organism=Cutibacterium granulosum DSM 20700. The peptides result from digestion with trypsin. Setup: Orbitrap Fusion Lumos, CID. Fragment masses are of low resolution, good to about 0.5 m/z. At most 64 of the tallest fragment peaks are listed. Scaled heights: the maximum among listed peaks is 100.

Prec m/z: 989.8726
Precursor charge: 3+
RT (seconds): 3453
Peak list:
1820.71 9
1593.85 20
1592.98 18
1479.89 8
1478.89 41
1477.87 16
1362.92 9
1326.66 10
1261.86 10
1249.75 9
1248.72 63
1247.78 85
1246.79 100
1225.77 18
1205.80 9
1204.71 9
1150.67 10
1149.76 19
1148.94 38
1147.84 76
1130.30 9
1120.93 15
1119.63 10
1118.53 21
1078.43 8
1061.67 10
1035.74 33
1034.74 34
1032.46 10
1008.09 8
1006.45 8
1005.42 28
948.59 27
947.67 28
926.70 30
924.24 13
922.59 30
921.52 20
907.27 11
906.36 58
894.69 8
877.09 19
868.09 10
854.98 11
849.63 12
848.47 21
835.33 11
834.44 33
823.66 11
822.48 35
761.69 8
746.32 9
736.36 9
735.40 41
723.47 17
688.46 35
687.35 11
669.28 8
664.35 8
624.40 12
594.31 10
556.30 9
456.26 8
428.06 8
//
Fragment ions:
ion	m/z
y(6)	664.35
y(7) +A	735.40
y(8) +V	834.44
y(9) +I	947.67
y(10) +M	1078.43
y(12) +PA	1246.79
b(4)	456.26
b(6) +PA	624.40
b(7) +V	723.47
b(8) +V	822.48
b(9) +V	921.52
b(10) +L	1034.74
b(11) +I	1147.84
b(12) +G	1204.71
b(13) +G	1261.86
b(14) +T	1362.92
b(15) +D	1477.87
b(16) +D	1592.98
y(10)-NH3	1061.67
y(7) 13C	736.36
b(8) 13C	823.66
y(8) 13C	835.33
b(11) 13C	1148.94
y(12) 13C	1247.78
b(16) 13C	1593.85
Hits:
1. VAERPAVVVLIGGTDDKPAMIVATTESAR at M+1 | 90%
Modifications: none | Elemental formula: C128H220N36O42S | Calculated mass: 2965.5907 Da | Backbone bonds with an ion: 18 of 28 | Protein: Alanine--tRNA ligase (alaS, U1F2J0) | Stretches of unproven order: V1-R4, P5-A6, P18-A19, T24-R29